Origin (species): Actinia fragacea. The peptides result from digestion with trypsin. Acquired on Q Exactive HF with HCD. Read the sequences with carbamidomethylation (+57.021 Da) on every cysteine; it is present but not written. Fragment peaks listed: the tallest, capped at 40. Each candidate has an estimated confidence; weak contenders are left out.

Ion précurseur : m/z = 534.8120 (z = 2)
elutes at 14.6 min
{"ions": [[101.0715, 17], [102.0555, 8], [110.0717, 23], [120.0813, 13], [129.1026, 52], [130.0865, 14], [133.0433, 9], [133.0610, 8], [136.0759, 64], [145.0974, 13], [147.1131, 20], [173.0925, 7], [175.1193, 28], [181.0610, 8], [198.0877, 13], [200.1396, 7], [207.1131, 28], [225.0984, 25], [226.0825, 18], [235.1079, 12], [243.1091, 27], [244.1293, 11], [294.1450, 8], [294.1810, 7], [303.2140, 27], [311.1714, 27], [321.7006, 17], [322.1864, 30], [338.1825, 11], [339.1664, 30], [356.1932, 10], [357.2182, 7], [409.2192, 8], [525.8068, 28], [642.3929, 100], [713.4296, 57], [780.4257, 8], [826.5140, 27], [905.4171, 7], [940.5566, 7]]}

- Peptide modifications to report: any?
  No modifications to list.

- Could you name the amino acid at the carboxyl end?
  It is arginine (R).

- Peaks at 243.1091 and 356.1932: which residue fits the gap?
  Spacing 113.0841 -> leucine or isoleucine (L/I), residue mass 113.0841.

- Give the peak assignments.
  y1 +R = 175.12; y2 +K = 303.21; y5 +PLE = 642.39; y5^2 = 321.70; y6 +A = 713.43; y6^2 = 357.22; y7 +I = 826.51; y8 +N = 940.56; b2 +QN = 243.11; b3 +I = 356.19; b2-H2O = 225.10; b2-NH3 = 226.08; b3-H2O = 338.18; b3-NH3 = 339.17; b4-H2O = 409.22; a1 = 101.07; parent-H2O^2 = 525.81; E immonium = 102.06

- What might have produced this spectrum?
  QNIAPLEKR
Probability: 99%

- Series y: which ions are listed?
  y1, y2, y5, y6, y7 and y8.

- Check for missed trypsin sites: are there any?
  Number missed: 1, directly after K8.

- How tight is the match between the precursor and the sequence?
  Calculated m/z: 534.8116; error: +0.7 ppm.